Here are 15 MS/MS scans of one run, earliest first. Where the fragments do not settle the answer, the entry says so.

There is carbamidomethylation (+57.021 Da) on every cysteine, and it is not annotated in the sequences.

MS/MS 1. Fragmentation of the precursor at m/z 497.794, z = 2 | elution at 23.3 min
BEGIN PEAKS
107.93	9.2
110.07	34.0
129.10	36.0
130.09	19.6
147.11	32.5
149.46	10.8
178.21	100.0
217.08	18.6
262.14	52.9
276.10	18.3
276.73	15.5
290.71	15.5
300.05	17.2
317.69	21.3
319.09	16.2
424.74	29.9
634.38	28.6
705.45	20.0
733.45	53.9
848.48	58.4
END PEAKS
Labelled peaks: Imm-H = 110.07, y1-H2O = 129.10, y1-NH3 = 130.09, y1 = 147.11, y2 = 262.14, b5(2+) = 317.69, b7(2+) = 424.74, b5 = 634.38, a6 = 705.45, b6 = 733.45, b7 = 848.48
Proposed peptide: HRQIVVDK, 60%

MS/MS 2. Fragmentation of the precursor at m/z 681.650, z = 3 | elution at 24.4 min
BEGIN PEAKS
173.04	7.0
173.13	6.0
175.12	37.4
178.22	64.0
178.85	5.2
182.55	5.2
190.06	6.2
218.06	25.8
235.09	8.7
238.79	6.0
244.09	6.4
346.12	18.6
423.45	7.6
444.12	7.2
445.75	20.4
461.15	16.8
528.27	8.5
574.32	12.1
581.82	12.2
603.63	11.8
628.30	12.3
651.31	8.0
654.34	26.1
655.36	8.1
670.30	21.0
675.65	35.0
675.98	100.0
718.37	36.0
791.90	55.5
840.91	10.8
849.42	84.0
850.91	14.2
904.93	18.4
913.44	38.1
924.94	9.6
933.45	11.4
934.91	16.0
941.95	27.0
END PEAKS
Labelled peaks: none made
Proposed peptide: no confident match

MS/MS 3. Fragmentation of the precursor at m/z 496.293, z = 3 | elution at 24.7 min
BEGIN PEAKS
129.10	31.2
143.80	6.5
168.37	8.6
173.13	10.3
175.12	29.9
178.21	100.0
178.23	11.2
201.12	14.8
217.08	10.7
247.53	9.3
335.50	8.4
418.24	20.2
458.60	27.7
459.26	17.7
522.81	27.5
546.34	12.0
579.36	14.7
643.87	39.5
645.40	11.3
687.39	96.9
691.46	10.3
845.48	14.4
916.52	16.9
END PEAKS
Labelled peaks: none made
Proposed peptide: not identified

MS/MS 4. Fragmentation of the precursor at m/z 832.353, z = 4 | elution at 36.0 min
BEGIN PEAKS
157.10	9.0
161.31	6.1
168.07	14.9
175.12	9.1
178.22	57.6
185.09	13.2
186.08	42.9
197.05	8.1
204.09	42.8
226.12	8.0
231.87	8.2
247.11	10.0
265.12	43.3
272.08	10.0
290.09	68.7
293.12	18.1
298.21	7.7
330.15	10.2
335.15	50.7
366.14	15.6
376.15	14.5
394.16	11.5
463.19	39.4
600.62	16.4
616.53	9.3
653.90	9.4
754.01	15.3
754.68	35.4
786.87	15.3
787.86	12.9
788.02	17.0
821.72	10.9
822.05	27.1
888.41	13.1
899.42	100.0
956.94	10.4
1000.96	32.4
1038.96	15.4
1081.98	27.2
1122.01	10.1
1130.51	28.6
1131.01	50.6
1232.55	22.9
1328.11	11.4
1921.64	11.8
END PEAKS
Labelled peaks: none made
Proposed peptide: not identified

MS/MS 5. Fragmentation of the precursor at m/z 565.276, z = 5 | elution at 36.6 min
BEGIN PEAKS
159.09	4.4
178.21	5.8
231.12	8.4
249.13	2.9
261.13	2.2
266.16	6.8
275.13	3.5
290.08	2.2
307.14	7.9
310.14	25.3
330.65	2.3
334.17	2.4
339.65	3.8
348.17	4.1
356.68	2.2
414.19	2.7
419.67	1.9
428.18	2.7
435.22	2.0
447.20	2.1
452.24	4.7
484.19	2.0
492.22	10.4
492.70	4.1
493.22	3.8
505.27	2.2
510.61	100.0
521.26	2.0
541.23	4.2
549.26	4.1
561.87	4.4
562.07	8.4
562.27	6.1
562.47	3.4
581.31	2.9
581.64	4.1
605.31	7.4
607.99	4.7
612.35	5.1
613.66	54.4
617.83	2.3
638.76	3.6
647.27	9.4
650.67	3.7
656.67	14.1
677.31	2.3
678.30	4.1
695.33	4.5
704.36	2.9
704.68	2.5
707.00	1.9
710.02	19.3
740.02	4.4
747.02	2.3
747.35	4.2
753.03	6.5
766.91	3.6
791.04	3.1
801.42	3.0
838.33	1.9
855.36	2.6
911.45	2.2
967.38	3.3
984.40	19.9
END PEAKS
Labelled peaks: Imm-W = 159.09, b2-NH3 = 249.13, b2 = 266.16, b4-NH3(2+) = 275.13, EC internal = 290.08, y2 = 307.14, PPD internal = 310.14, b5-NH3(2+) = 339.65, b5(2+) = 348.17, b6-NH3(2+) = 419.67, b6(2+) = 428.18, b3-NH3 = 435.22, b3 = 452.24, b7-NH3(2+) = 484.19, y4 = 492.22, b7(2+) = 492.70, y13(3+) = 510.61, b8(2+) = 541.23, b4-NH3 = 549.26, precursor-NH3(5+) = 561.87, precursor-NH3(5+) iso1 = 562.07, precursor-NH3(5+) iso2 = 562.27, precursor-NH3(5+) iso3 = 562.47, y15(3+) = 581.31, y15(3+) iso1 = 581.64, y5 = 605.31, y16(3+) = 613.66, b10-NH3(2+) = 638.76, b10(2+) = 647.27, y17(3+) = 656.67, b5-H2O = 677.31, b5-NH3 = 678.30, b5 = 695.33, b17(3+) = 707.00, y18(3+) = 710.02, b18(3+) = 740.02, y19(3+) = 753.03, y20(3+) = 791.04, b6-NH3 = 838.33, b6 = 855.36, b7-NH3 = 967.38, b7 = 984.40
Proposed peptide: KHWNECEPPDSRRPSEIVIGQCK, 99%

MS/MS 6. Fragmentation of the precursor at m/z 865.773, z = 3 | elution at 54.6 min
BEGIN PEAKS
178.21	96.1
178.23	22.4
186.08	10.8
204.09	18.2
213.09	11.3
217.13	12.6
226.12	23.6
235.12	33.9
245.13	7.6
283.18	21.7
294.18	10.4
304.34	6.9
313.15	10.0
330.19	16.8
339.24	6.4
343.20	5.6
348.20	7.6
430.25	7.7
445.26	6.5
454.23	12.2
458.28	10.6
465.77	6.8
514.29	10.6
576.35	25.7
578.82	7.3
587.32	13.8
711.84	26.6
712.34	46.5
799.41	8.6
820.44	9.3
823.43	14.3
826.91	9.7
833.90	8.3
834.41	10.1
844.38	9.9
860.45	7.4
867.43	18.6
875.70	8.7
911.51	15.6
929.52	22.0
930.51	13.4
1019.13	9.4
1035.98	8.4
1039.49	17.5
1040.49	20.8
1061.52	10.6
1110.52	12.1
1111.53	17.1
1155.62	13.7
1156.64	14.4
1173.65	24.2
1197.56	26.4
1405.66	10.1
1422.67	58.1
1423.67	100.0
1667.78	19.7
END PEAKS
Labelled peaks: b2 = 235.12, PGK internal = 283.18, y2 = 294.18, PQS internal = 313.15, b3-H2O = 330.19, b3 = 348.20, PDIQ internal = 454.23, b4-H2O = 458.28, y5 = 576.35, b10(2+) = 587.32, y13(2+) = 711.84, y15(2+) = 833.90, b8-H2O = 911.51, b8 = 929.52, y9 = 1039.49, y9 iso1 = 1040.49, y10 = 1110.52, b10-H2O = 1155.62, b10 = 1173.65, y11 = 1197.56, y13 = 1422.67, y13 iso1 = 1423.67
Proposed peptide: HPLKPDIQPFPQSASESCPGKFK, 90%

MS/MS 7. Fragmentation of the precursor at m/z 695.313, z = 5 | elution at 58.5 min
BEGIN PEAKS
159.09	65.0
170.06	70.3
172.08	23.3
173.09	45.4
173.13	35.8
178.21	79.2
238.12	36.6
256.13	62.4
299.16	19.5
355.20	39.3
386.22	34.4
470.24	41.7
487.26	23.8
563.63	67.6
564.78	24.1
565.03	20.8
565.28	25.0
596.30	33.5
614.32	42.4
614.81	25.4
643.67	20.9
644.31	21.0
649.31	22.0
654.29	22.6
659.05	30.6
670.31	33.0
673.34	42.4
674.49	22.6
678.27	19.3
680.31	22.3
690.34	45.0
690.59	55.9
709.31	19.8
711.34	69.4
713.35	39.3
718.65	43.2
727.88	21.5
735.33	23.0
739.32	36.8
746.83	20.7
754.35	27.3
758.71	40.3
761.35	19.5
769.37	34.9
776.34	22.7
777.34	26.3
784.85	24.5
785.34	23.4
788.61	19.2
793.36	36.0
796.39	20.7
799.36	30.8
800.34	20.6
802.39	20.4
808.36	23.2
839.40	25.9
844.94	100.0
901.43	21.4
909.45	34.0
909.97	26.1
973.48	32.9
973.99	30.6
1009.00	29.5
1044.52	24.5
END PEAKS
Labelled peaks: none made
Proposed peptide: no reliable match

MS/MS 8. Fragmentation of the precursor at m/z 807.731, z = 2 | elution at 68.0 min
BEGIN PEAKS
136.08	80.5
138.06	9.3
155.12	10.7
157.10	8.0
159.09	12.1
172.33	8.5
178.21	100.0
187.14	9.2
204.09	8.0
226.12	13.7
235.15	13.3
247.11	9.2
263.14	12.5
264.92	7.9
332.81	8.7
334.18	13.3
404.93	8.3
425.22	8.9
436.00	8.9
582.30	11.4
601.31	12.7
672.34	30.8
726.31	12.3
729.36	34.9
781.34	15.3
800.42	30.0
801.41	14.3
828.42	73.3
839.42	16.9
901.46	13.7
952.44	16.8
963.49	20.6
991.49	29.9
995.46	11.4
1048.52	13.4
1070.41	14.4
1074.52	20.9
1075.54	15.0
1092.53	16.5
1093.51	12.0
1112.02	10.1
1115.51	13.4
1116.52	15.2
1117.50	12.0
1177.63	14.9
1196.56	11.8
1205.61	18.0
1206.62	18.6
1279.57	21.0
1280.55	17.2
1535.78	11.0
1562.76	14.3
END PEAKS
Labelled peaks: none made
Proposed peptide: unidentified

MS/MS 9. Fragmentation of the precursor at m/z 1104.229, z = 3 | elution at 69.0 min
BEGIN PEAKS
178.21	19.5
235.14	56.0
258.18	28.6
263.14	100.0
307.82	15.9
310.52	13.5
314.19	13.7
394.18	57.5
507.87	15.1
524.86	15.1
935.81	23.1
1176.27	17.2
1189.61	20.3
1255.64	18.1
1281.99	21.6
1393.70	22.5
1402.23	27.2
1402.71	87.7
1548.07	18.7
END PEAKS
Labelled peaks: none made
Proposed peptide: unknown

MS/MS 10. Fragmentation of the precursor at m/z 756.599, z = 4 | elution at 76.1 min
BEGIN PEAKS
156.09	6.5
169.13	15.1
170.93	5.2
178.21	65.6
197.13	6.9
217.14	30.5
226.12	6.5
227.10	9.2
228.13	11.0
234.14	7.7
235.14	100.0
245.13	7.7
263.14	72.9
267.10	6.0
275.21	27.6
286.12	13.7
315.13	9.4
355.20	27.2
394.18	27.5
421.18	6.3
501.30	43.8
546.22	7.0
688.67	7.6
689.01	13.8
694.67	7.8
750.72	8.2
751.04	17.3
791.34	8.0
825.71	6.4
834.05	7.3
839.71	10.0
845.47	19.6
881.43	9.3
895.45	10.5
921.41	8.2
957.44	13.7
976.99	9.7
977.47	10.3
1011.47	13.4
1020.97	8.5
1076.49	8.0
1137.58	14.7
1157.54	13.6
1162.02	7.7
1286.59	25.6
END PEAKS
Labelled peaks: none made
Proposed peptide: no peptide assigned

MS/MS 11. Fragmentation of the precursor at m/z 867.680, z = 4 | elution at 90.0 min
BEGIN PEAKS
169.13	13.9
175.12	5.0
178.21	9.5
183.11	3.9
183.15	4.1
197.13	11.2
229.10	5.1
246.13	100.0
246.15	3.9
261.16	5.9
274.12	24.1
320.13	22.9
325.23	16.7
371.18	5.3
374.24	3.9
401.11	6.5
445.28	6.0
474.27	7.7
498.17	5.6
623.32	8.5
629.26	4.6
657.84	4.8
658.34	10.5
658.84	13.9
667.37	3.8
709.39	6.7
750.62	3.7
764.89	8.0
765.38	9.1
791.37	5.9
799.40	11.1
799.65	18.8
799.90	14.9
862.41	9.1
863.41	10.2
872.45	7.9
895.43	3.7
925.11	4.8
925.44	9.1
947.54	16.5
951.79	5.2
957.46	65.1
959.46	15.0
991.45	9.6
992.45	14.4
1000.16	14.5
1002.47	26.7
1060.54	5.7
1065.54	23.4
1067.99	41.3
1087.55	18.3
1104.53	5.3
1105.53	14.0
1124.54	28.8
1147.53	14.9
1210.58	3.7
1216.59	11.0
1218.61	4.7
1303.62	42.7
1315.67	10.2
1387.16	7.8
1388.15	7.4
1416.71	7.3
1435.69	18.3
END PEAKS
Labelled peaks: PV-CO internal = 169.13, y1 = 175.12, PV internal = 197.13, a2 = 246.13, b2 = 274.12, PVK internal = 325.23, b3 = 371.18, PPENGK internal = 623.32, y10(2+) = 658.84, b12(2+) = 667.37, y12(2+) = 764.89, y12(2+) iso1 = 765.38, y28(4+) = 799.40, y28(4+) iso1 = 799.65, y28(4+) iso2 = 799.90, y24(3+) = 925.11, y24(3+) iso1 = 925.44, y25(3+) = 957.46, y26(3+) = 1000.16, y17(2+) = 1002.47, y28(3+) = 1065.54, y18(2+) = 1067.99, y19(2+) = 1124.54, b22-NH3(2+) = 1210.58, y24(2+) = 1387.16, y25(2+) = 1435.69
Proposed peptide: CLPVKPPENGKIMSGAMEPDREYYFGQVVR, 90%

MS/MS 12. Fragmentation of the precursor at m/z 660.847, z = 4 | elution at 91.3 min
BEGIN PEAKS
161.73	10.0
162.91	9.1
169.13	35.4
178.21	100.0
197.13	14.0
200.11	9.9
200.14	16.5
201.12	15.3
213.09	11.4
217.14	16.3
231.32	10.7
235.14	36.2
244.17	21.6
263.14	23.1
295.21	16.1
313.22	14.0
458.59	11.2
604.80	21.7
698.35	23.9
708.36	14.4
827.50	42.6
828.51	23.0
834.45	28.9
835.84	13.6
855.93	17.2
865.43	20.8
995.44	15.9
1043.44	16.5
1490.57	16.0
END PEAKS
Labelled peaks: none made
Proposed peptide: unknown

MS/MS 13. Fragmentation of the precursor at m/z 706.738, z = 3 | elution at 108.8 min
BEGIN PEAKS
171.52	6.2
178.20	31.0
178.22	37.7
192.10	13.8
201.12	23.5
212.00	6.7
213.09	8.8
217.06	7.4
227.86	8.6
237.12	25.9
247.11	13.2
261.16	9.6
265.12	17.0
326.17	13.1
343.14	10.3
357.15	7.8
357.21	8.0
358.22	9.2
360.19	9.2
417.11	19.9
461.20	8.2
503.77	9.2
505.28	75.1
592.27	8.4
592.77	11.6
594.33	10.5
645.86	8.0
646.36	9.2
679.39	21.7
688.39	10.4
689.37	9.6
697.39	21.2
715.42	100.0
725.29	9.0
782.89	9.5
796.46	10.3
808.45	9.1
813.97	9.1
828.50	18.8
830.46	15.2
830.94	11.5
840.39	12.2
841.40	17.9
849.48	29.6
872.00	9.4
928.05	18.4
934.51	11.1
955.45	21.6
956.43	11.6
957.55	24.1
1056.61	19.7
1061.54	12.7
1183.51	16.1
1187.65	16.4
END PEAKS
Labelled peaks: a2 = 237.12, b2-H2O = 247.11, y3 = 261.16, b2 = 265.12, KVE internal = 357.21, y7(2+) = 358.22, b3-H2O = 360.19, y5 = 505.28, b11(2+) = 645.86, b11(2+) iso1 = 646.36, y7 = 715.42, y8 = 828.50, b8 = 934.51, y9 = 957.55, y10 = 1056.61
Proposed peptide: YTLNKNSLKVEIPLPFGGK, 99%

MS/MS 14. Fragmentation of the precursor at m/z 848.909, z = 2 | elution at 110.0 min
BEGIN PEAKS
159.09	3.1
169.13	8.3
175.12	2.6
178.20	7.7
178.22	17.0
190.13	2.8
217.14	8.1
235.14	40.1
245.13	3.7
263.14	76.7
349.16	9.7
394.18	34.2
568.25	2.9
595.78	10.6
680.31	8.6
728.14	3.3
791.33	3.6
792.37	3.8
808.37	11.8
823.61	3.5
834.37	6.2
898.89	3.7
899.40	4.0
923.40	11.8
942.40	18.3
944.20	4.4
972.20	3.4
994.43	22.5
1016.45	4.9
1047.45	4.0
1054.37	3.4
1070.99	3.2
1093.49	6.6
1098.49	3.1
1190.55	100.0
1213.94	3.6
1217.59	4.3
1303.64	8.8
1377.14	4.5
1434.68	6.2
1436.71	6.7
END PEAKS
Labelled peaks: none made
Proposed peptide: no confident match

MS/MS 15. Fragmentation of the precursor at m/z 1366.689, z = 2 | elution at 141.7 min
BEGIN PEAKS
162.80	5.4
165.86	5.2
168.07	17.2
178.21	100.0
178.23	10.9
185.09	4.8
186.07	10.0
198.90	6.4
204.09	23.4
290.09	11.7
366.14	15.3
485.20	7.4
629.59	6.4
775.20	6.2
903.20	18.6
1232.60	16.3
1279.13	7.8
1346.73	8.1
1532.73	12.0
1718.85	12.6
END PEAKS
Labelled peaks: none made
Proposed peptide: no peptide assigned

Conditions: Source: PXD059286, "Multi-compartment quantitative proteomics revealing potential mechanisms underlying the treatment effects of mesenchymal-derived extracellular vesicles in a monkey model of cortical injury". Sample species: Macaca mulatta. High Select depletion of abundant plasma proteins, detergent-cocktail extraction, precipitation and on-pellet trypsin digestion (SEPOD); nano-LC on 65 cm CSH C18 column, 180 min gradient, Orbitrap Fusion Lumos DDA, 240k MS1, HCD MS2 in Orbitrap. Sample conditions: material: depleted plasma; health: cortical injury of primary motor cortex; time: 14 days after injury (before second infusion). enzyme=trypsin. Instrument = Orbitrap Fusion Lumos; fragmentation = HCD.